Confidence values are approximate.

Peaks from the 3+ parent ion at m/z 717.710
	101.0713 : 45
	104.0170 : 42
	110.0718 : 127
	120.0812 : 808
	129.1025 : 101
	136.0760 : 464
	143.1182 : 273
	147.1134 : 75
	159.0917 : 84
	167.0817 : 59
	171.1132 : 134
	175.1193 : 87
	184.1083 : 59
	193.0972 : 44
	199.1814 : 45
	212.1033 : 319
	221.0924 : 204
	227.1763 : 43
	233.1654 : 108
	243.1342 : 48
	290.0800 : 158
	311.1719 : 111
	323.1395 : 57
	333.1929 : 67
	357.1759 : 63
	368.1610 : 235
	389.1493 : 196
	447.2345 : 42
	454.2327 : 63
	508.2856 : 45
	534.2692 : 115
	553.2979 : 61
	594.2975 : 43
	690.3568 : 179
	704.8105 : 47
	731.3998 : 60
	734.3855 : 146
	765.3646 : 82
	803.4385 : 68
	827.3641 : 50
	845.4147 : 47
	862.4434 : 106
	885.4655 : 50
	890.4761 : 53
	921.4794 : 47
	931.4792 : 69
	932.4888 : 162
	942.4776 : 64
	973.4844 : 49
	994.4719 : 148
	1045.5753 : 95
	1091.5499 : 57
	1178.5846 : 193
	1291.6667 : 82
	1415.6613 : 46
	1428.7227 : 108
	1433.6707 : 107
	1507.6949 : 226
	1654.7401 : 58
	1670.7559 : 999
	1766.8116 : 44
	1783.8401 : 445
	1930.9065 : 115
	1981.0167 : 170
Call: VAPNVE[Methyl]VHLSTQQSLSNWK (probable, 85%) / something else (outside chance, 15%)
Modified residues: methylation on E6
Molecular formula: C95H151N27O30
Calculated mass: 2150.1120 Da
Matched intensity: 30%
Backbone bonds with an ion: 13 of 18
Source protein: tRNA hydroxylation protein P1 (trhP1, O32034)
Protein positions: 125-143
Organism: Bacillus subtilis
Fragment annotation: [(143.12, "a2"), (1178.58, "y10"), (690.36, "int. PNVE[Methyl]VH"), (1981.02, "y17"), (734.39, "y6"), (171.11, "b2"), (110.07, "Imm-H"), (534.27, "y4"), (311.17, "int. PNV"), (1428.72, "y12"), (862.44, "y7"), (129.10, "y1-H2O"), (159.09, "Imm-W"), (1291.67, "y11"), (147.11, "y1"), (333.19, "y2"), (942.48, "y16++"), (357.18, "int. NVE[Methyl]"), (454.23, "int. PNVE[Methyl]"), (553.30, "int. PNVE[Methyl]V"), (1091.55, "y9"), (885.47, "y15++"), (973.48, "y8-NH3"), (845.41, "y7-NH3"), (101.07, "Imm-Q"), (447.23, "y3")]

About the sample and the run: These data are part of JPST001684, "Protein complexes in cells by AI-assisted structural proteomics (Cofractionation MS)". Organism: Bacillus subtilis subsp. subtilis str. 168. The peptides result from digestion with trypsin. Instrument: Q Exactive.